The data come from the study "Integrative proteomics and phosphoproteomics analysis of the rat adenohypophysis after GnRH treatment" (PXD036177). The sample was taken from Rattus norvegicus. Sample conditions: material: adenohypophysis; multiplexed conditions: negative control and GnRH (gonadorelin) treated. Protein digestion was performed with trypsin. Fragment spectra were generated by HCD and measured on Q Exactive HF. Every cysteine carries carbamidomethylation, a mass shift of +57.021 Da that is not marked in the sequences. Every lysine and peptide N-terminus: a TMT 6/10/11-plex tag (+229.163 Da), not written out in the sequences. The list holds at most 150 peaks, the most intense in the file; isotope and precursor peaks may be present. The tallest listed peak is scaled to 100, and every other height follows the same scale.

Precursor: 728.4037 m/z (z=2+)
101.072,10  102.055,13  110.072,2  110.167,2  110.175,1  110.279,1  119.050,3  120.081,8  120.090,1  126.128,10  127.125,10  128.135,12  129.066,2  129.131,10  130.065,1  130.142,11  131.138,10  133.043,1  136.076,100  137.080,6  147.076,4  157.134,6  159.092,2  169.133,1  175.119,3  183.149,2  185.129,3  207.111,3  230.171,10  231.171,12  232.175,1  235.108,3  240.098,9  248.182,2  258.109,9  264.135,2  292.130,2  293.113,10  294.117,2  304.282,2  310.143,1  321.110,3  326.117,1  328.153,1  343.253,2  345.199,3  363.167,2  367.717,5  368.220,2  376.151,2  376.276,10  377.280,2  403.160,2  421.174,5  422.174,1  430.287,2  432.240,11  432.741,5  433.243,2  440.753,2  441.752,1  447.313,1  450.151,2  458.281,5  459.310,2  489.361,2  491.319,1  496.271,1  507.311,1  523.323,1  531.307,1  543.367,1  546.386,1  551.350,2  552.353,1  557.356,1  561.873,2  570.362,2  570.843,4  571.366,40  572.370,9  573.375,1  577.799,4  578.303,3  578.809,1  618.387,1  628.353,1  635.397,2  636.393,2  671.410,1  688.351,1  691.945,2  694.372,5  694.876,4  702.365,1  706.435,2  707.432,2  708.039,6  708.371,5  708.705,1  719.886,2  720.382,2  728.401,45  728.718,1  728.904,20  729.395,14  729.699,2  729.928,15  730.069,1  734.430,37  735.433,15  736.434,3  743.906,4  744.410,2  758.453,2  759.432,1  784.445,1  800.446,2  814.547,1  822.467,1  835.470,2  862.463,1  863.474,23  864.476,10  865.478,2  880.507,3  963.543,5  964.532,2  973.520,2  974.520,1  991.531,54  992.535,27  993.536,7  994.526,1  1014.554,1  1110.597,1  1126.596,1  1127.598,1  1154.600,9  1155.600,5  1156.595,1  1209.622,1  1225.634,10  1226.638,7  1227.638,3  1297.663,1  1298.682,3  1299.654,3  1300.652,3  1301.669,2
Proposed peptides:
1. DLLYEQYAIV - 99%
Elemental formula: C66[13C]4H107N12[15N]O20; Share of listed intensity explained: 73%; Bonds covered: 8 of 9; Species: Rattus norvegicus; Precursor neutral mass: 1454.793 Da; Stretches of unproven order: I9-V10
Fragment assignments: 101.072 [imm(Q)]; 102.055 [imm(E)]; 126.128 [tag reporter]; 127.125 [tag reporter]; 128.135 [tag reporter]; 129.131 [tag reporter]; 130.142 [tag reporter]; 131.138 [tag reporter]; 136.076 [imm(Y)]; 137.080 [imm(Y) iso1]; 157.134 [internal AI-CO]; 185.129 [internal AI]; 207.111 [internal YA-CO]; 230.171 [tag ion]; 231.171 [y2]; 232.175 [y2 iso1]; 235.108 [internal YA]; 240.098 [internal EQ-H2O]; 258.109 [internal EQ]; 264.135 [internal QY-CO]; 292.130 [internal QY]; 293.113 [internal YE]; 294.117 [internal YE iso1]; 345.199 [b1]; 363.167 [internal QYA]; 403.160 [internal YEQ-H2O]; 421.174 [internal YEQ]; 422.174 [internal YEQ iso1]; 430.287 [a2]; 458.281 [b2]; 543.367 [a3]; 571.366 [b3]; 572.370 [b3 iso1]; 573.375 [b3 iso2]; 706.435 [a4]; 719.886 [parent-NH3^2]; 720.382 [parent-NH3^2 iso1]; 728.401 [parent^2]; 728.904 [parent^2 iso1]; 734.430 [b4]; 735.433 [b4 iso1]; 736.434 [b4 iso2]; 863.474 [b5]; 864.476 [b5 iso1]; 865.478 [b5 iso2]; 963.543 [a6]; 973.520 [b6-H2O]; 974.520 [b6-H2O iso1]; 991.531 [b6]; 992.535 [b6 iso1]; 993.536 [b6 iso2]; 1126.596 [a7]; 1127.598 [a7 iso1]; 1154.600 [b7]; 1155.600 [b7 iso1]; 1156.595 [b7 iso2]; 1225.634 [b8]; 1226.638 [b8 iso1]; 1227.638 [b8 iso2]